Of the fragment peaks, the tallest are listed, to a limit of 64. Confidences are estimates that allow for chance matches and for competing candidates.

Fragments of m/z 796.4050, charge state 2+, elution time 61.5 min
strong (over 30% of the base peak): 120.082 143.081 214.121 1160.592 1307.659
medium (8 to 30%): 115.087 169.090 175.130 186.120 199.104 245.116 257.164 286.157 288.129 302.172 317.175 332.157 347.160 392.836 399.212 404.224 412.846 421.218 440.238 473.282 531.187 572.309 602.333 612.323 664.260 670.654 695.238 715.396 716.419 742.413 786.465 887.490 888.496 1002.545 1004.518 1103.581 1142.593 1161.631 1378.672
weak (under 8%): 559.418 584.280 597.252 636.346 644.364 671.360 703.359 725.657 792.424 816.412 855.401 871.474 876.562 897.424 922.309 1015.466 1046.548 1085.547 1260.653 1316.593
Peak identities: b3 214.121, y11 1160.592, immonium F 120.082, y12 1307.659, b2 143.081, y4 473.282, a3 186.120, y10 1103.581, y11-18 1142.593, a2 115.087, y8 887.490, y5 602.333, y6 715.396, y13 1378.672, y10-18 1085.547
Peptide candidates: {"AAAAFGTDTALEGLQR": "firm"}
Molecular formula: C68H110N20O24
Precursor error: -3.0 ppm
Matched intensity: 43%
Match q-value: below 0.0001
From protein: Alcohol dehydrogenase IV (Cgl3057, Q8NL91)
Organism: Corynebacterium glutamicum
Measured neutral mass: 1590.795 Da

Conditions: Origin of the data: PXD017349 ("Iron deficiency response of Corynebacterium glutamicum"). The sample under study is from Corynebacterium glutamicum ATCC 13032. Conditions of this sample: strain: ATCC 13032; genotype: wild type; material: cells; medium: glucose minimal medium; time: late exponential phase; treatment: regular iron; dose: 36 µM iron. Cleaved with trypsin. Instrument of acquisition: TripleTOF 6600.